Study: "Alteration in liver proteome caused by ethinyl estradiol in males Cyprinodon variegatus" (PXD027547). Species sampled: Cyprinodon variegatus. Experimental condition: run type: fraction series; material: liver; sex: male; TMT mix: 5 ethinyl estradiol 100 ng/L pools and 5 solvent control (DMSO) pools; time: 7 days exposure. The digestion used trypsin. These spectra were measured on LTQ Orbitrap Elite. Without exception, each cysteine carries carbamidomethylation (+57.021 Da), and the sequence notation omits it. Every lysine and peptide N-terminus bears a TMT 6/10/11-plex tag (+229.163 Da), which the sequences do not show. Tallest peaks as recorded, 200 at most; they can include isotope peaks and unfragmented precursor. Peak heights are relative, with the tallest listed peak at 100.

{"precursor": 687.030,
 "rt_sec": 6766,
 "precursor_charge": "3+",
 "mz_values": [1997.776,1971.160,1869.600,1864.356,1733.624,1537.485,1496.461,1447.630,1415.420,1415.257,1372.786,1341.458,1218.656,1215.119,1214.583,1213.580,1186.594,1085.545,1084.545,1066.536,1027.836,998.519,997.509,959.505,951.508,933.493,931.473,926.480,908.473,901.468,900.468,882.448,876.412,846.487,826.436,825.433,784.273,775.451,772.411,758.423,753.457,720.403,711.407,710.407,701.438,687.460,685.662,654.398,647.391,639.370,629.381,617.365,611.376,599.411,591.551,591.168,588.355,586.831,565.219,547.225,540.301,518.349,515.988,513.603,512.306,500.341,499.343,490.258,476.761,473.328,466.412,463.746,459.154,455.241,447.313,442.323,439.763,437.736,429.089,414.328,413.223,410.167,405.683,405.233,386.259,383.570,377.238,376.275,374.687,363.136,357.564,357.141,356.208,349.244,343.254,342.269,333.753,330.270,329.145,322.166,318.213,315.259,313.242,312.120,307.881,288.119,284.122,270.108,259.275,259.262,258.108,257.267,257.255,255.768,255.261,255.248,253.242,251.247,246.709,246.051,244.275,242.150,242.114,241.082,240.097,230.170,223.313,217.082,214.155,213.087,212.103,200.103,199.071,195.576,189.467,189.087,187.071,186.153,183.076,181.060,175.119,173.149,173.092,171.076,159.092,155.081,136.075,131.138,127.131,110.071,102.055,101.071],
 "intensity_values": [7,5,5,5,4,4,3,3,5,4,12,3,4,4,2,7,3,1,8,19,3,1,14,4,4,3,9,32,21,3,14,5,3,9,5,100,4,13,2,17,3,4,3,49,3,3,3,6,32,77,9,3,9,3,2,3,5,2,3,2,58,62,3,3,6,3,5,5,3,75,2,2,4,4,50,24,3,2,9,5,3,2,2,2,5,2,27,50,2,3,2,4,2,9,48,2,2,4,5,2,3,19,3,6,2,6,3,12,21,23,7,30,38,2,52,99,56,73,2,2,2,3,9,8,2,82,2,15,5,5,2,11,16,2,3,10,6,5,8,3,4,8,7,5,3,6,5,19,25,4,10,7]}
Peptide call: FYVADTASEAQEAAK, near certain, 99%
PTMs: only the fixed ones
Chemical formula: C86[13C]8H145N19[15N]2O30
Calculated monoisotopic mass: 2058.0675 Da
Bonds covered: 14 of 14
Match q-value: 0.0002
Observed mass: 2058.068 Da
Identified fragments: b5+ at 825.433 | whole tag at 230.170 | b3+ at 639.370 | y3+ at 518.349 | b2+ at 540.301 | y1+ at 376.275 | y2+ at 447.313 | b4+ at 710.407 | b6+ at 926.480 | y4+ at 647.391 | b1+ at 377.238 | tag reporter at 127.131 | b6-H2O+ at 908.473 | tag reporter at 131.138 | b8-H2O+ at 1066.536 | y5-NH3+ at 758.423 | internal DT-H2O at 199.071 | internal DT at 217.082 | b7+ at 997.509 | y5+ at 775.451 | internal ADT-H2O at 270.108 | internal AQ at 200.103 | E immonium at 102.055 | internal DT-CO at 189.087 | y6+ at 846.487 | y4-H2O+ at 629.381 | a3+ at 611.376 | a1+ at 349.244 | b8+ at 1084.545 | internal TA at 173.092 | Q immonium at 101.071 | internal QE at 258.108 | a2+ at 512.306 | internal TA-H2O at 155.081 | internal ADT at 288.119 | internal AD at 187.071 | internal EAQ at 329.145 | Y immonium at 136.075 | b5+ isotope at 826.436 | b4+ isotope at 711.407 | y3-H2O+ at 500.341 | internal QE-H2O at 240.097 | b8+ isotope at 1085.545 | b7+ isotope at 998.519
Probably mixed in: LVPDMDPK/2 at m/z 686.90, with b2+ at 442.323 | y2+ at 473.328 | y3+ at 588.355 | b4+ at 654.398 | b6+ at 900.468 | y6+ at 931.473